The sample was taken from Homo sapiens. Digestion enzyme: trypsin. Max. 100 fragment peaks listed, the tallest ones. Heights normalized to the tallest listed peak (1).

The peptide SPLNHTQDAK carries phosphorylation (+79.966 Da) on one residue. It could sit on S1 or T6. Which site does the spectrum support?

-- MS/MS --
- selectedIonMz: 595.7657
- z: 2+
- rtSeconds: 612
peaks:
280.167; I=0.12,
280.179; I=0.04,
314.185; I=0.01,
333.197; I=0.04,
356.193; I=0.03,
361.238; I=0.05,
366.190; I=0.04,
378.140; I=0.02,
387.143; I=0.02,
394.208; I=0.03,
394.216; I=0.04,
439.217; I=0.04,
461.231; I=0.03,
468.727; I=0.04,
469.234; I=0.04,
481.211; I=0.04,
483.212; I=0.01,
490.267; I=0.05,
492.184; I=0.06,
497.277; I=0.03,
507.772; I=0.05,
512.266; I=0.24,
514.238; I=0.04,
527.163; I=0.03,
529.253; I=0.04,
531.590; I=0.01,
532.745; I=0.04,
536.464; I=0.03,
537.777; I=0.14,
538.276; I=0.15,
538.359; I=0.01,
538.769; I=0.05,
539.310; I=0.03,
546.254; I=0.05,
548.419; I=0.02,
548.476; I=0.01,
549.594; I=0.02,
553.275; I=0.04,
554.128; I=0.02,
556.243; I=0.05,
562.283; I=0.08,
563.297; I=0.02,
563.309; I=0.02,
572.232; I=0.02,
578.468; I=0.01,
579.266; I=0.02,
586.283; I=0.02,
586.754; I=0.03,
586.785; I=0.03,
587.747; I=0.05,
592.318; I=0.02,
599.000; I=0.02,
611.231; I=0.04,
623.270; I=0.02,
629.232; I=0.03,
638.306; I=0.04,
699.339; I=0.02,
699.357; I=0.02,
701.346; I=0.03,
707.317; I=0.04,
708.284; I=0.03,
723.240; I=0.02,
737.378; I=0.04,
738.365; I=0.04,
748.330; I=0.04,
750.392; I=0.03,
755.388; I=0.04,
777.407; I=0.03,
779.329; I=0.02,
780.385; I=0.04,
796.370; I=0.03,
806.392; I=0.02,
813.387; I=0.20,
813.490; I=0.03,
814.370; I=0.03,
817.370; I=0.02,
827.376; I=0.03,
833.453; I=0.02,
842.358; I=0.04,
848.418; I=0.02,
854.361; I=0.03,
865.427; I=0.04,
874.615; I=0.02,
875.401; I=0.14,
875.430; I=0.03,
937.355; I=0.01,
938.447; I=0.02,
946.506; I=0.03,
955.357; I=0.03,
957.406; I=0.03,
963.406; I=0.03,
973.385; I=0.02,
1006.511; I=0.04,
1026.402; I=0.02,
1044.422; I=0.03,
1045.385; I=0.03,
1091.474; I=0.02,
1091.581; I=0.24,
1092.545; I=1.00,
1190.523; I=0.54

Localization to S1 is in line with y9²⁺ at 512.266, y5 at 562.283 and y7 at 813.387; localization to T6 is not. Assigned site S1: S[+79.9663]PLNHTQDAK.

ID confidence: confident, 99%
What each peak is: 1190.523 = precursor, 512.266 = y9²⁺, 813.387 = y7, 875.401 = b8-H3PO4, 280.167 = b3-H3PO4, 562.283 = y5, 492.184 = b4, 1006.511 = y9-NH3, 611.231 = b5-H2O, 461.231 = y4, 955.357 = b8-H2O, 586.754 = precursor-H2O²⁺, 1044.422 = b9, 796.370 = y7-NH3, 394.208 = b4-H3PO4, 378.140 = b3, 563.297 = PLNHT internal, 1026.402 = b9-H2O, 699.339 = y6, 973.385 = b8